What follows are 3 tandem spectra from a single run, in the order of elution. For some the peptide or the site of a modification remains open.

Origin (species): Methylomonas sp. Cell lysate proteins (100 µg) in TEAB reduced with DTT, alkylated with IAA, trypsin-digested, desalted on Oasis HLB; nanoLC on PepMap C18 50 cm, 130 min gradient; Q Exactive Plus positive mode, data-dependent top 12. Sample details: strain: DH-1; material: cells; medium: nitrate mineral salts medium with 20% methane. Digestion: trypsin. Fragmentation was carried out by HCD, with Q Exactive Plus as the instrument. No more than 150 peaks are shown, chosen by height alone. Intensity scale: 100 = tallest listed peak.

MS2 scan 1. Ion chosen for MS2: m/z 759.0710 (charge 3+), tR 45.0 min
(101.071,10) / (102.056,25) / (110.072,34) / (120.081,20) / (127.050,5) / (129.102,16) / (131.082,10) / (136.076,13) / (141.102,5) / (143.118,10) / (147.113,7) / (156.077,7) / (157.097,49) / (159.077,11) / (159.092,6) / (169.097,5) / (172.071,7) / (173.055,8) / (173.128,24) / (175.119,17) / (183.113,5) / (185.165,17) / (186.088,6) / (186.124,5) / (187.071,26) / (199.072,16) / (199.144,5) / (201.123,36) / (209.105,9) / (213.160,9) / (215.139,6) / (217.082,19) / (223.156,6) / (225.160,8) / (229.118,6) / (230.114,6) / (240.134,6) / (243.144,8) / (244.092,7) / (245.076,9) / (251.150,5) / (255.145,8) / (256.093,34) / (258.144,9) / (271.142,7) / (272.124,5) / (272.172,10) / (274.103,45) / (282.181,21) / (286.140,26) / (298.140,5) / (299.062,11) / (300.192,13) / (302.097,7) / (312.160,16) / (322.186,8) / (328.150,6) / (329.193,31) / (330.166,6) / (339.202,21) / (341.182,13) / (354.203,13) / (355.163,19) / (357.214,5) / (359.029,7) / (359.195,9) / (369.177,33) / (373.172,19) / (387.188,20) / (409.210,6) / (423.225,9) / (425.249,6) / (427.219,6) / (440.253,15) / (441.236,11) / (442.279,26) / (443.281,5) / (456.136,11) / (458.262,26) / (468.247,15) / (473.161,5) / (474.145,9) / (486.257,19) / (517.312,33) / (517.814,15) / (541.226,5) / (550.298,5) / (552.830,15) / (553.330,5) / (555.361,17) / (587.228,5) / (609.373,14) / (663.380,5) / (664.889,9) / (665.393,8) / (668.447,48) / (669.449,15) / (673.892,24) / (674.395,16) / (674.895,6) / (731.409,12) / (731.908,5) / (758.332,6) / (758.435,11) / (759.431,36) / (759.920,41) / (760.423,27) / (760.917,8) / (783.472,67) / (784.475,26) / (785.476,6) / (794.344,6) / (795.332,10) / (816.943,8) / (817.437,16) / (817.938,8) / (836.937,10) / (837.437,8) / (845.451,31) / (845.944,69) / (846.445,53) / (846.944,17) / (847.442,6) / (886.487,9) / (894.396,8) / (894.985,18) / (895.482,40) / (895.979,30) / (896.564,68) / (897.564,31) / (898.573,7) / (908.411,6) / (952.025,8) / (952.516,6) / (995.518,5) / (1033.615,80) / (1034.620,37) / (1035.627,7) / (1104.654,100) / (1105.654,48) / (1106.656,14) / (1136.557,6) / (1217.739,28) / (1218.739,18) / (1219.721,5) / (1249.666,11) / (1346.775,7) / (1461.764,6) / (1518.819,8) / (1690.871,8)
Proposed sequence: VGESLVGDGN(+0.98)EIAHIDLILGPR
Reliability: 98%
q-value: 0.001
Protein match: 5,6,7,8-tetrahydromethanopterin hydro-lyase (A1356_15645, A0A177N516)
Fragment assignments:
- 175.119: y1
- 272.172: y2
- 329.193: y3
- 442.279: y4
- 555.361: y5
- 668.447: y6
- 783.472: y7
- 896.564: y8
- 1033.615: y9
- 517.312: y9^2+
- 1104.654: y10
- 552.830: y10^2+
- 1217.739: y11
- 609.373: y11^2+
- 1346.775: y12
- 673.892: y12^2+
- 731.409: y13^2+
- 1518.819: y14
- 817.437: y15^2+
- 1690.871: y16
- 845.944: y16^2+
- 895.482: y17^2+
- 952.025: y18^2+
- 157.097: b2
- 286.140: b3
- 373.172: b4
- 486.257: b5
- 255.145: y2-NH3
- 425.249: y4-NH3
- 664.889: y12-H2O^2+
- 836.937: y16-H2O^2+
- 355.163: b4-H2O
- 468.247: b5-H2O
- 129.102: a2
- 258.144: a3
- 458.262: a5
- 159.077: internal GE-CO
- 173.055: internal GD
- 173.128: internal SL-CO
- 183.113: internal SL-H2O
- 185.165: internal LV-CO
- 187.071: internal GE
- 199.072: internal ES-H2O
- 201.123: internal SL
- 209.105: internal AH
- 213.160: internal LV
- 217.082: internal ES
- 223.156: internal HI-CO
- 229.118: internal ID
- 245.076: internal N(+0.98)E
- 251.150: internal HI
- 256.093: internal GES-H2O
- 272.124: internal VGD
- 274.103: internal GES
- 282.181: internal SLV-H2O
- 300.192: internal SLV
- 302.097: internal GN(+0.98)E
- 322.186: internal IAH
- 330.166: internal ESL
- 357.214: internal SLVG
- 387.188: internal GESL
- 102.056: imm E
- 110.072: imm H
- 443.281: y4 isotope
- 517.814: y9^2+ isotope
- 553.330: y10^2+ isotope
- 665.393: y12-H2O^2+ isotope
- 669.449: y6 isotope
- 674.395: y12^2+ isotope
- 674.895: y12^2+ 2nd isotope
- 731.908: y13^2+ isotope
- 784.475: y7 isotope
- 785.476: y7 2nd isotope
- 817.938: y15^2+ isotope
- 837.437: y16-H2O^2+ isotope
- 846.445: y16^2+ isotope
- 846.944: y16^2+ 2nd isotope
- 847.442: y16^2+ 3rd isotope
- 895.979: y17^2+ isotope
- 897.564: y8 isotope
- 898.573: y8 2nd isotope
- 1034.620: y9 isotope
- 1035.627: y9 2nd isotope
- 1105.654: y10 isotope
- 1106.656: y10 2nd isotope
- 1218.739: y11 isotope

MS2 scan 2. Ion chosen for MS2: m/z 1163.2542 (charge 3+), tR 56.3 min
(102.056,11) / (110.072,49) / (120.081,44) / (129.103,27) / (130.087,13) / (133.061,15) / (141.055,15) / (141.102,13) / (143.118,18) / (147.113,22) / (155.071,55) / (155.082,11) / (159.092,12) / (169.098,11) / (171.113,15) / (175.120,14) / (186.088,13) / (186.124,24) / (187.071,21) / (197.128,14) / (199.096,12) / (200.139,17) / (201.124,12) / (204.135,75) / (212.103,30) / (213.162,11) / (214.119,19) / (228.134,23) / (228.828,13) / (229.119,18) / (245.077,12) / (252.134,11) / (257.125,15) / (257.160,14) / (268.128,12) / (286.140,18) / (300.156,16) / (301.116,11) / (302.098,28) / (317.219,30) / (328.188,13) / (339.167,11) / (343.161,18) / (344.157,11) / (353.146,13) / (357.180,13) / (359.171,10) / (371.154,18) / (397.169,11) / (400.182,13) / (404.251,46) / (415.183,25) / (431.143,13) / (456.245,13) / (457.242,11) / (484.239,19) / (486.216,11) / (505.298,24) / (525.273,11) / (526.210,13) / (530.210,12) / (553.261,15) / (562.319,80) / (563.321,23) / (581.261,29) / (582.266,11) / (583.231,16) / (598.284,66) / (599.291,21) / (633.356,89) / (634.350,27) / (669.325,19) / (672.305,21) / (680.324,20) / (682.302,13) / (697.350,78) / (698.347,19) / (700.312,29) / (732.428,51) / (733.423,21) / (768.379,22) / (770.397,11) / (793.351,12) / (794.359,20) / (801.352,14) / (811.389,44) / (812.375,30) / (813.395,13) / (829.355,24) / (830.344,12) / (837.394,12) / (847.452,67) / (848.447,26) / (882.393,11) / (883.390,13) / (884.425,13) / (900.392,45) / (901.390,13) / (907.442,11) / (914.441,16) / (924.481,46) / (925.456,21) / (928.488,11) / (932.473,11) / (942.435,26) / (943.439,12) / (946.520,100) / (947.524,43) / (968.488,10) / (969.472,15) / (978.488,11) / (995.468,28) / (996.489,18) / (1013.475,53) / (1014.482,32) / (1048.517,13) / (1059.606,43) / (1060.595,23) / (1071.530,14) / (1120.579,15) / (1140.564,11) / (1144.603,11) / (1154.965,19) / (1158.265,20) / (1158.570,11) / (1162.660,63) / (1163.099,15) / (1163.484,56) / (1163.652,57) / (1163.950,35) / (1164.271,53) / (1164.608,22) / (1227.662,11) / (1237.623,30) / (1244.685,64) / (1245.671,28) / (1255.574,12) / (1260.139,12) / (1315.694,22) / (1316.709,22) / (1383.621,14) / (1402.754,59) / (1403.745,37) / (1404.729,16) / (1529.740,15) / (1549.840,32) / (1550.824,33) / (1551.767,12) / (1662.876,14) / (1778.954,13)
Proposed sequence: LGEDEGVELAPGSELN(+0.98)VNLFSAGQIVDVAGTSIGK isolated at M+1
Reliability: 55%
Alternative assignments: LGEDEGVELAPGSELNVN(+0.98)LFSAGQIVDVAGTSIGK isolated at M+1 [35%]
Protein match: Large ribosomal subunit protein uL3 (rplC, A0A177P0J0)
Fragment assignments, taking the likeliest candidate:
- 147.113: y1
- 204.135: y2
- 317.219: y3
- 404.251: y4
- 505.298: y5
- 562.319: y6
- 633.356: y7
- 732.428: y8
- 847.452: y9
- 946.520: y10
- 1059.606: y11
- 1244.685: y13
- 1402.754: y15
- 171.113: b2
- 300.156: b3
- 415.183: b4
- 700.312: b7
- 829.355: b8
- 942.435: b9
- 1013.475: b10
- 1383.621: b14
- 129.103: y1-H2O
- 130.087: y1-NH3
- 186.124: y2-H2O
- 1227.662: y13-NH3
- 397.169: b4-H2O
- 526.210: b5-H2O
- 583.231: b6-H2O
- 682.302: b7-H2O
- 995.468: b10-H2O
- 143.118: a2
- 914.441: a9
- 141.102: internal AP-CO
- 155.082: internal PG
- 169.098: internal AP
- 186.088: internal GQ
- 187.071: internal GE
- 200.139: internal NL-CO
- 201.124: internal SI
- 213.162: internal IV
- 214.119: internal VN
- 228.134: internal NL
- 229.119: internal VE
- 245.077: internal ED
- 257.125: internal AGQ
- 268.128: internal EGV-H2O
- 286.140: internal EGV
- 302.098: internal GED
- 328.188: internal LN(+0.98)V
- 343.161: internal DVAG
- 344.157: internal SAGQ
- 371.154: internal PGSE
- 431.143: internal GEDE
- 456.245: internal QIVD
- 484.239: internal PGSEL
- 102.056: imm E
- 120.081: imm F
- 563.321: y6 isotope
- 848.447: y9 isotope
- 943.439: b9 isotope
- 947.524: y10 isotope
- 1014.482: b10 isotope

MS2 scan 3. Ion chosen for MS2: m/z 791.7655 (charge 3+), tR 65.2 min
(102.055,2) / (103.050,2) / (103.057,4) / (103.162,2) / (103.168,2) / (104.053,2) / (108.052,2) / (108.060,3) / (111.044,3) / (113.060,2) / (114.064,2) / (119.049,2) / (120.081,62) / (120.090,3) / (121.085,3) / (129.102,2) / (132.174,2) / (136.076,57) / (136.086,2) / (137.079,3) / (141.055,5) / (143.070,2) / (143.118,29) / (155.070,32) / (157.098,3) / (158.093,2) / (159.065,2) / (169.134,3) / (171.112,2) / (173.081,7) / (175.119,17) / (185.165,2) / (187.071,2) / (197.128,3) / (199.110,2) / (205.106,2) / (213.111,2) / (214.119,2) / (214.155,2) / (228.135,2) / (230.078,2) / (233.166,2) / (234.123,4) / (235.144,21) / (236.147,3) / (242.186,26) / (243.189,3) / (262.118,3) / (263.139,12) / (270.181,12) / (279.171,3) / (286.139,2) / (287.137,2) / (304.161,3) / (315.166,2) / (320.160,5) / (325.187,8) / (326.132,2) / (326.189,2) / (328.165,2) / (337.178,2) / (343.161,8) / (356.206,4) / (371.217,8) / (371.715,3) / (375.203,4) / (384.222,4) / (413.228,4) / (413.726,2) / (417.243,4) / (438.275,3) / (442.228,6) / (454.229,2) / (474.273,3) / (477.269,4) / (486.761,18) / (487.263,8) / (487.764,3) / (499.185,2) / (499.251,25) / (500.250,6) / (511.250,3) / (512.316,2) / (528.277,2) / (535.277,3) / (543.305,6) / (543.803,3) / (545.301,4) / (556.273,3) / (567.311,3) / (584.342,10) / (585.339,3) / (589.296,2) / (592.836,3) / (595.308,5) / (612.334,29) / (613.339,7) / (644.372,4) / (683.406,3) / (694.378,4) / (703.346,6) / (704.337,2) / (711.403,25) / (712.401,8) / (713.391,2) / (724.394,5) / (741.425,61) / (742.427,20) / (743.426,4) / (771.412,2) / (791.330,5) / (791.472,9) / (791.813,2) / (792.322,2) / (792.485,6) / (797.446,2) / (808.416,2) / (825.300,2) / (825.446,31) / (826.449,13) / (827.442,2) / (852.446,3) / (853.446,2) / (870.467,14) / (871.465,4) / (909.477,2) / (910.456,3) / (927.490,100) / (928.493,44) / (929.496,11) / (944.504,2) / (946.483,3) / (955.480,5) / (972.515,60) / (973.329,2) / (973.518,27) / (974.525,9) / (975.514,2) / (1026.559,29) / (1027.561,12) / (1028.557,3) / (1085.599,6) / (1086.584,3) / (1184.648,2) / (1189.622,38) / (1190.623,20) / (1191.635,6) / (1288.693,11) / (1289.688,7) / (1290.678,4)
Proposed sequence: (+57.02)-LVNDLVNFLVYVGEPVQLER
Reliability: 75%
Fragment assignments:
- 175.119: y1
- 304.161: y2
- 417.243: y3
- 545.301: y4
- 644.372: y5
- 741.425: y6
- 371.217: y6^2+
- 870.467: y7
- 927.490: y8
- 1026.559: y9
- 1189.622: y10
- 595.308: y10^2+
- 1288.693: y11
- 171.112: b1
- 270.181: b2
- 384.222: b3
- 499.251: b4
- 612.334: b5
- 711.403: b6
- 825.446: b7
- 972.515: b8
- 1085.599: b9
- 158.093: y1-NH3
- 287.137: y2-NH3
- 528.277: y4-NH3
- 724.394: y6-NH3
- 909.477: y8-H2O
- 910.456: y8-NH3
- 694.378: b6-NH3
- 808.416: b7-NH3
- 955.480: b8-NH3
- 143.118: a1
- 242.186: a2
- 584.342: a5
- 683.406: a6
- 797.446: a7
- 129.102: internal VG-CO
- 157.098: internal VG
- 169.134: internal PV-CO
- 187.071: internal GE
- 197.128: internal PV
- 214.119: internal VN
- 228.135: internal VQ
- 230.078: internal ND
- 234.123: internal NF-CO
- 235.144: internal VY-CO
- 262.118: internal NF
- 263.139: internal VY
- 286.139: internal VGE
- 320.160: internal YVG
- 325.187: internal PVQ
- 343.161: internal NDL
- 375.203: internal NFL
- 442.228: internal VNDL
- 454.229: internal EPVQ
- 474.273: internal LVNF
- 567.311: internal PVQLE
- 102.055: imm E
- 120.081: imm F
- 136.076: imm Y
- 121.085: imm F isotope
- 137.079: imm Y isotope
- 236.147: internal VY-CO isotope
- 243.189: a2 isotope
- 326.189: internal PVQ isotope
- 371.715: y6^2+ isotope
- 500.250: b4 isotope
- 613.339: b5 isotope
- 712.401: b6 isotope
- 742.427: y6 isotope
- 743.426: y6 2nd isotope
- 826.449: b7 isotope
- 871.465: y7 isotope
- 928.493: y8 isotope
- 929.496: y8 2nd isotope
- 973.518: b8 isotope
- 974.525: b8 2nd isotope
- 1027.561: y9 isotope
- 1028.557: y9 2nd isotope
- 1190.623: y10 isotope
- 1191.635: y10 2nd isotope
- 1289.688: y11 isotope